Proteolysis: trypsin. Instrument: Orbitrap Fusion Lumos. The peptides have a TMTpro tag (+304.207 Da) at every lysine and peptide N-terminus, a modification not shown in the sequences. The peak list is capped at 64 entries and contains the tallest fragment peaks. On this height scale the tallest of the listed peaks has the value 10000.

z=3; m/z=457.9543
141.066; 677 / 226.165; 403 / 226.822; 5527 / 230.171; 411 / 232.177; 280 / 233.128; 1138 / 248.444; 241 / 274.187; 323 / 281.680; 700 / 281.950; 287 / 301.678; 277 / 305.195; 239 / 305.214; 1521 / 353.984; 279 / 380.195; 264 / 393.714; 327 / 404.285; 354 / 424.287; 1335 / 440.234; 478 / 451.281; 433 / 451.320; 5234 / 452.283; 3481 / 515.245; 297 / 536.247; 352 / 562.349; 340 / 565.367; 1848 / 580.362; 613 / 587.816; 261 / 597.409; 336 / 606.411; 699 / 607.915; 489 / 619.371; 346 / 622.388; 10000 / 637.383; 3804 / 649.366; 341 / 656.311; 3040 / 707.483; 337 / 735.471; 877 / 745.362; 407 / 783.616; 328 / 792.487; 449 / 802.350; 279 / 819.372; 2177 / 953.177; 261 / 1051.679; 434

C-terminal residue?
Lysine [K].

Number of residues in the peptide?
Residue count: 7.

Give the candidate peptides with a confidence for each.
FLGIGEK - 98%

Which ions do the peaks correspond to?
y1 451.320
y1 2+ 226.165
y2 580.362
y3 637.383
b1 452.283
b2 565.367
b3 622.388
b4 735.471
b5 792.487
y2-H2O 562.349
y2-H2O 2+ 281.680
y3-H2O 619.371
a1 424.287
tag ion 305.214

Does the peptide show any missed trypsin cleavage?
None.